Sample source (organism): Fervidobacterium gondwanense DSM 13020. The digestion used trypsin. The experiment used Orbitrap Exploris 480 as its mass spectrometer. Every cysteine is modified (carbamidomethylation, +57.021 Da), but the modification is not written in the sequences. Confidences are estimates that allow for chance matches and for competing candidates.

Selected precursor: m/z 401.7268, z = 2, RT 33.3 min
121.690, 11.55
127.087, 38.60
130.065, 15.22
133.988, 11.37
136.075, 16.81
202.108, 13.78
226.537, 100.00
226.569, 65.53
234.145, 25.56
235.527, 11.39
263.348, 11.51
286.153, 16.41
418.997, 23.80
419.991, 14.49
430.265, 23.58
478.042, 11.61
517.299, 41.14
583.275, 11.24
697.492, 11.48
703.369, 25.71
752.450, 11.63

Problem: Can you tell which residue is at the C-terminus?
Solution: Lysine (K)

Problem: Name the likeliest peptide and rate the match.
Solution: VWSPVSK (near certain)

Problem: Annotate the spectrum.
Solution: 234.145 y2, 286.153 b2, 430.265 y4, 517.299 y5, 703.369 y6

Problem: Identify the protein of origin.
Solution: pullulanase (SAMN02745226_01918, A0A1M7TEW2), residues 238 to 244.